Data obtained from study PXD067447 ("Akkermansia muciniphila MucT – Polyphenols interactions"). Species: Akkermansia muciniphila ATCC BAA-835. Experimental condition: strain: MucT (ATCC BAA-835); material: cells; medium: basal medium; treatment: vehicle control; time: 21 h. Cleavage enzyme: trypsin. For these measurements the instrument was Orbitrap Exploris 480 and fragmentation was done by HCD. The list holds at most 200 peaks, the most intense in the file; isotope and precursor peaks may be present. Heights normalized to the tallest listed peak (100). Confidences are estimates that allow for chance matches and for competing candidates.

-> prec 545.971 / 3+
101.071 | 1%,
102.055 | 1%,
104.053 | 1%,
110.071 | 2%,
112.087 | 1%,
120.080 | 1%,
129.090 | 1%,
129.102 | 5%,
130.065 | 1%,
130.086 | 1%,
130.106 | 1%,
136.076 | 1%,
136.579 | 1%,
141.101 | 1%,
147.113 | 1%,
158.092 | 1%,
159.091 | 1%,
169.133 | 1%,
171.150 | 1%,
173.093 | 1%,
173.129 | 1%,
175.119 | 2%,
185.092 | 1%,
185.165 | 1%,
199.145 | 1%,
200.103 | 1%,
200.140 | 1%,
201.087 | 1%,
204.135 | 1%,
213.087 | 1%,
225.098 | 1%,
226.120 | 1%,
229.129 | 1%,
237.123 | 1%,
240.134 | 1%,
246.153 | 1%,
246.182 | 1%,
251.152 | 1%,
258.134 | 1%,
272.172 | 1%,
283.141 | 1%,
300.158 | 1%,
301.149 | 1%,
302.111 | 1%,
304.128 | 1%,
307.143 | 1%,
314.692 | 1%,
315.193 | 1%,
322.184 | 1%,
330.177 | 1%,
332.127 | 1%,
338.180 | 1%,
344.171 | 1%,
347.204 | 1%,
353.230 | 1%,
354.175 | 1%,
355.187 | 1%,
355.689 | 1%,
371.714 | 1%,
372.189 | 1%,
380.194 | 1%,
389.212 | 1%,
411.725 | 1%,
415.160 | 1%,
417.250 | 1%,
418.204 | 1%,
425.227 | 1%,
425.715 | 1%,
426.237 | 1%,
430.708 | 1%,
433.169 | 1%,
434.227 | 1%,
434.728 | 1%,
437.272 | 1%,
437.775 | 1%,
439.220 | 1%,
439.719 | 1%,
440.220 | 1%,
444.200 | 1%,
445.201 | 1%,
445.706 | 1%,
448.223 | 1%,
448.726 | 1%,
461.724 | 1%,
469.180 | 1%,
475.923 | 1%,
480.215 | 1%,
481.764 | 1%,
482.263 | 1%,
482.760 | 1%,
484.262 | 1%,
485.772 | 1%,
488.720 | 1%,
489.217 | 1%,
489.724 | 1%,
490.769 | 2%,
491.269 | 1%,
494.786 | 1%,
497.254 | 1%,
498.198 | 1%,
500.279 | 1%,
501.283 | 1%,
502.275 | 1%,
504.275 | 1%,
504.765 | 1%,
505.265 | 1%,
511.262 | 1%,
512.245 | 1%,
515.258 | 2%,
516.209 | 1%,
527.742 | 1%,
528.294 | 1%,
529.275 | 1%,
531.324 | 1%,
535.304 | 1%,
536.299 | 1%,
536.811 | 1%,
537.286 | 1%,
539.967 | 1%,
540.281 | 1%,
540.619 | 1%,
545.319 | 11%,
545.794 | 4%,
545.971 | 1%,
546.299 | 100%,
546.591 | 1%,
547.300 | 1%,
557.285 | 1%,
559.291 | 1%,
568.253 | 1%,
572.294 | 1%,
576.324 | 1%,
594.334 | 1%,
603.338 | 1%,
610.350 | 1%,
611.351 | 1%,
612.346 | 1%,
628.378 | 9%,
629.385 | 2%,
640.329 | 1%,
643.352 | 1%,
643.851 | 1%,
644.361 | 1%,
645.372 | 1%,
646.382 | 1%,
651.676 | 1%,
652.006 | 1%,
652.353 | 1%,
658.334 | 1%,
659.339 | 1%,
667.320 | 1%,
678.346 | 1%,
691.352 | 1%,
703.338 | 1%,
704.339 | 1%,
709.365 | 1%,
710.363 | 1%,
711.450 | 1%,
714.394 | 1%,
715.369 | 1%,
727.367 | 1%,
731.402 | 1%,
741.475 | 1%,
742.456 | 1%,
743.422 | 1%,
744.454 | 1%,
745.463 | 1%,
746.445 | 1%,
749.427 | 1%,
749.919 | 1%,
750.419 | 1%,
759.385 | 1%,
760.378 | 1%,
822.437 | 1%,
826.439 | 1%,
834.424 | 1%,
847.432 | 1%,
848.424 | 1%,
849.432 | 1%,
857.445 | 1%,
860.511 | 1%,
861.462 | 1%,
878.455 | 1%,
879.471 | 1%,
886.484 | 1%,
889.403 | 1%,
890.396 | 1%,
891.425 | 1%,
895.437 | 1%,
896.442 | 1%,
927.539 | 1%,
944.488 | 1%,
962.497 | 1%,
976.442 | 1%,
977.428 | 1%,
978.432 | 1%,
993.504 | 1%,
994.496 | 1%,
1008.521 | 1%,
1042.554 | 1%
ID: HSLKQDWIPVREK (0.99)
Elemental formula: C74H118N22O20 | Calculated monoisotopic mass: 1634.8893 Da | Matched intensity: 16% | Source protein: Non-specific serine/threonine protein kinase (Amuc_1769, B2UMN1) | Residues: 258-270 | Species: Akkermansia muciniphila | Order taken from the database: K4-Q5, V10-E12
Matched peaks: 101.071 immonium Q, 102.055 immonium E, 110.071 immonium H, 112.087 immonium R-NH3, 129.102 y1-H2O+, 130.086 y1-NH3+, 130.106 y1-H2O+ 13C, 147.113 y1+, 159.091 immonium W, 225.098 b2+, 314.692 y5++, 315.193 y5++ 13C, 338.180 b3+, 353.230 int PVR, 355.187 b6++, 355.689 b6++ 13C, 372.189 int KQD, 439.220 b7-H2O++, 439.719 b7-H2O++ 13C, 440.220 b7-H2O++ 13C2, 448.223 b7++, 448.726 b7++ 13C, 500.279 y12+++, 504.765 b8++, 512.245 int DWIP, 531.324 y4+, 539.967 precursor-H2O+++, 545.971 precursor+++, 576.324 b5-H2O+, 594.334 b5+, 611.351 y5-NH3+, 628.378 y5+, 629.385 y5+ 13C, 691.352 b6-H2O+, 709.365 b6+, 710.363 b6+ 13C, 749.919 y12++, 750.419 y12++ 13C, 895.437 b7+, 896.442 b7+ 13C, 927.539 y7+, 1008.521 b8+